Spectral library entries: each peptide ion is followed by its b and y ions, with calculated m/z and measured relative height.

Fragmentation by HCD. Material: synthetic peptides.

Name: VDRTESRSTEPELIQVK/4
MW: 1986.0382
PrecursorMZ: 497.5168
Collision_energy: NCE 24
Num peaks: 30
147.1128 2 y1
215.1026 1 b2
244.1656 4 y4++
246.1812 3 y2
300.7076 7 y5++
301.1506 1 b5++
344.8405 1 b9+++
374.2398 7 y3
387.8547 6 b10+++
413.7553 22 y7++
420.2056 3 b11+++
422.7172 1 b7++
463.2198 3 b12+++
466.2332 1 b8++
478.2766 1 y8++
487.3239 29 y4
500.9145 1 b13+++
516.7571 5 b9++
581.2784 100 b10++
600.4079 29 y5
601.2940 1 b5
629.8047 8 b11++
629.9972 3 y16+++
693.8830 1 y12++
694.3260 41 b12++
729.4505 4 y6
750.8681 8 b13++
807.4101 1 b14++
826.5033 2 y7
871.4394 1 b15++

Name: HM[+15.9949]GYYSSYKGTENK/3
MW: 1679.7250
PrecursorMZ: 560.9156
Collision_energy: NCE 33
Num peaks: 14
147.1128 76 y1
261.1557 60 y2
285.1016 26 b2
338.6848 16 y6++
491.2460 17 y4
505.1864 55 b4
507.2485 15 y9++
548.2675 100 y5
668.2497 29 b5
676.3624 45 y6
698.8226 34 y12++
839.4258 22 y7
1005.3771 18 b8
1013.4898 35 y9

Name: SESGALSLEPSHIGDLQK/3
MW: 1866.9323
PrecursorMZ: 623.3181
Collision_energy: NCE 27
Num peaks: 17
147.1128 31 y1
217.0819 76 b2
304.1139 8 b3
388.2554 11 y3
432.1725 13 b5
497.7694 23 y9++
503.2824 8 y4
560.3038 21 y5
618.8328 16 y11++
662.3488 65 y12++
718.8908 51 y13++
754.4094 20 y14++
782.9201 29 y15++
810.4468 13 y7
826.4361 100 y16++
994.5316 42 y9
1123.5742 12 y10

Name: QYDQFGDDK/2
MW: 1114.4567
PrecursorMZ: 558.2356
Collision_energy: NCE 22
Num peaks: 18
147.1128 9 y1
262.1397 41 y2
292.1292 15 b2
355.1612 7 y6++
377.1667 12 y3
407.1561 25 b3
412.6747 14 y7++
434.1881 100 y4
494.2064 3 y8++
535.2147 2 b4
581.2566 85 y5
682.2831 2 b5
709.3151 16 y6
739.3046 1 b6
824.3421 41 y7
854.3315 4 b7
969.3585 2 b8
987.4054 6 y8

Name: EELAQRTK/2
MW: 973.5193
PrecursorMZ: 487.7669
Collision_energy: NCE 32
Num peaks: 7
147.1128 100 y1
259.0925 54 b2
358.7243 57 y6++
423.2456 22 y7++
532.3202 34 y4
603.3573 86 y5
716.4413 66 y6

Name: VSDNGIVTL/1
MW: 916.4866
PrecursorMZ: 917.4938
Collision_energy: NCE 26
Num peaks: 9
233.1496 5 y2
332.2180 4 y3
416.1776 8 b4
445.3021 2 y4
473.1991 27 b5
586.2831 100 b6
616.3665 3 y6
685.3515 45 b7
786.3992 16 b8

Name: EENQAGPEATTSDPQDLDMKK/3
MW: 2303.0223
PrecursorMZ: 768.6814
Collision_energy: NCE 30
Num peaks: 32
147.1128 11 y1
259.0925 21 b2
275.2078 11 y2
373.1354 10 b3
406.2483 19 y3
487.7524 49 y8++
501.1940 9 b4
521.2752 13 y4
545.2659 4 y9++
572.2311 14 b5
588.7819 4 y10++
629.2526 4 b6
634.3593 16 y5
639.3057 9 y11++
689.8296 7 y12++
725.3481 12 y13++
749.3862 12 y6
789.8694 5 y14++
838.3958 42 y15++
866.9066 87 y16++
877.4448 5 y7
902.4251 48 y17++
926.3850 2 b9
966.4544 3 y18++
974.4976 100 y8
1023.4758 6 y19++
1089.5245 17 y9
1176.5565 23 y10
1277.6042 21 y11
1378.6519 18 y12
1449.6890 8 y13
1578.7316 2 y14

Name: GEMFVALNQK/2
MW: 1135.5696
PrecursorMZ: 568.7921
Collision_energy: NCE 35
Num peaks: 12
147.1128 44 y1
187.0713 74 b2
275.1714 14 y2
318.1118 45 b3
389.2143 50 y3
410.2398 2 y7++
465.1802 7 b4
502.2984 38 y4
573.3355 100 y5
672.4039 75 y6
819.4723 46 y7
950.5128 13 y8

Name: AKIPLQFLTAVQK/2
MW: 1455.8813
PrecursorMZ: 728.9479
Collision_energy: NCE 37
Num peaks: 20
147.1128 8 y1
200.1394 100 b2
275.1714 14 y2
313.2234 62 b3
374.2398 10 y3
445.2769 15 y4
523.3602 1 b5
546.3246 24 y5
572.8398 5 y10++
629.3819 2 y11++
659.4086 14 y6
798.4872 1 b7
806.4771 19 y7
934.5356 14 y8
1012.6190 1 b9
1047.6198 8 y9
1083.6561 1 b10
1144.6725 35 y10
1182.7245 1 b11
1257.7566 2 y11

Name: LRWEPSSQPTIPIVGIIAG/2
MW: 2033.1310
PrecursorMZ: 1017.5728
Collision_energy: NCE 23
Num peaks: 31
260.1605 8 y3
270.1924 3 b2
373.2445 2 y4
430.2660 4 y5
456.2718 2 b3
529.3344 7 y6
585.3143 14 b4
591.7988 1 b10++
648.3408 10 b11++
682.3671 1 b5
696.8671 9 b12++
739.4713 46 y8
753.4092 9 b13++
769.3992 2 b6
802.9434 20 b14++
831.4541 86 b15++
852.5553 2 y9
856.4312 3 b7
887.9962 100 b16++
944.5382 57 b17++
980.0568 39 b18++
984.4897 32 b8
1050.6558 11 y11
1178.7144 1 y12
1182.5902 5 b10
1295.6743 94 b11
1449.8312 5 y15
1505.8110 12 b13
1604.8795 11 b14
1661.9010 5 b15
1774.9850 5 b16

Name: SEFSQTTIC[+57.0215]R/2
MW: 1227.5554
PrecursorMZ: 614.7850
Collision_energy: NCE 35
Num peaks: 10
175.1190 50 y1
217.0819 100 b2
335.1496 24 y2
364.1503 15 b3
448.2337 22 y3
549.2814 47 y4
650.3290 83 y5
778.3876 43 y6
865.4196 89 y7
1012.4880 40 y8

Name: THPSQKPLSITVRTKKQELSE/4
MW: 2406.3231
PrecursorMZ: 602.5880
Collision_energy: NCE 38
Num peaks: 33
148.0604 13 y1
212.1030 1 b4++
235.0925 21 y2
239.1139 100 b2
326.1785 2 b9+++
336.1666 2 b3
348.1765 2 y3
388.7061 1 b7++
423.1987 2 b4
445.2481 1 b8++
477.2191 1 y4
551.2573 2 b5
577.0000 1 y15+++
605.2777 1 y5
619.6983 1 y16+++
659.8699 1 y11++
679.3522 1 b6
716.4119 1 y12++
723.7461 3 y19+++
733.3727 2 y6
759.9279 8 y13++
816.4700 5 y14++
837.9861 1 b15++
864.9963 20 y15++
929.0438 3 y16++
1036.5891 1 y18++
1118.6165 1 y9
1217.6848 1 y10
1318.7325 3 y11
1431.8165 1 y12
1518.8486 2 y13
1631.9326 1 y14
1728.9855 1 y15

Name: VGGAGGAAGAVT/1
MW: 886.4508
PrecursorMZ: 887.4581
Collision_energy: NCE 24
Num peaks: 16
219.1339 1 y2
285.1557 2 b4
342.1772 1 b5
347.1925 1 y4
418.2296 3 y5
470.2358 22 b7
489.2667 4 y6
541.2729 31 b8
546.2882 3 y7
598.2944 15 b9
603.3097 7 y8
669.3315 84 b10
674.3468 2 y9
731.3682 6 y10
768.3999 100 b11
788.3897 3 y11